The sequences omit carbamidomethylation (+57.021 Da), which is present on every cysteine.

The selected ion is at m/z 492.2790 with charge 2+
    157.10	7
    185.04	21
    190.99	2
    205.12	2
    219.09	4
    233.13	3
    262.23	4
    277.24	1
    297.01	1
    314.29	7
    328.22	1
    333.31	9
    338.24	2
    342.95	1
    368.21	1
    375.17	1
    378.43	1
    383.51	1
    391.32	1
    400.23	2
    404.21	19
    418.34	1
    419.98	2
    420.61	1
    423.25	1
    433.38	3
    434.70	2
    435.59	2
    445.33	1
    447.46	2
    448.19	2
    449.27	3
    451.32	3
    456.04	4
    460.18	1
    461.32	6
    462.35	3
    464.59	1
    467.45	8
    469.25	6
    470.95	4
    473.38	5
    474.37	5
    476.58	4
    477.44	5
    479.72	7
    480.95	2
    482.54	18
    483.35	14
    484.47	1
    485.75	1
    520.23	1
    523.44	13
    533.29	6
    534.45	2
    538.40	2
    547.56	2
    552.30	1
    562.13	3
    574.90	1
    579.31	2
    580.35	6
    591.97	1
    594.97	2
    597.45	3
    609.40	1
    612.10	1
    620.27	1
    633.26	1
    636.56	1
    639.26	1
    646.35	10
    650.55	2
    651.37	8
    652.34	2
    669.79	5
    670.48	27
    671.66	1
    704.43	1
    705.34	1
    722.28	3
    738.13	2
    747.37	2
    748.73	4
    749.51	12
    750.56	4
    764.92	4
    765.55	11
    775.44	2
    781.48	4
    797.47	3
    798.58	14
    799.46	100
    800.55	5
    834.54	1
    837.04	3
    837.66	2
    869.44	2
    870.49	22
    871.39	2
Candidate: IAEFLAADK[Label:13C(6)]
Probability: 90%
Runners-up: none found
Formula: C39[13C]6H72N10O14
Bonds covered: 4 of 8
Protein: Cystathionine gamma-lyase (CYS3, P31373)
Protein positions: 268-276
Stretches of unproven order: L5-K9
Assignments:
185.04 b2
314.29 b3
461.32 b4
523.44 y5
670.48 y6
671.66 y6 iso1
781.48 y7-H2O
799.46 y7
800.55 y7 iso1
870.49 y8
871.39 y8 iso1

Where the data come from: Source organism: Saccharomyces cerevisiae. The sample: material: daughter cells; treatment: alpha-factor synchronization; time: one cell cycle after G1 release; fraction: fraction 4. Digestion protease: trypsin. Measured on LTQ Orbitrap. Expect fragment mass errors of up to 0.5 m/z.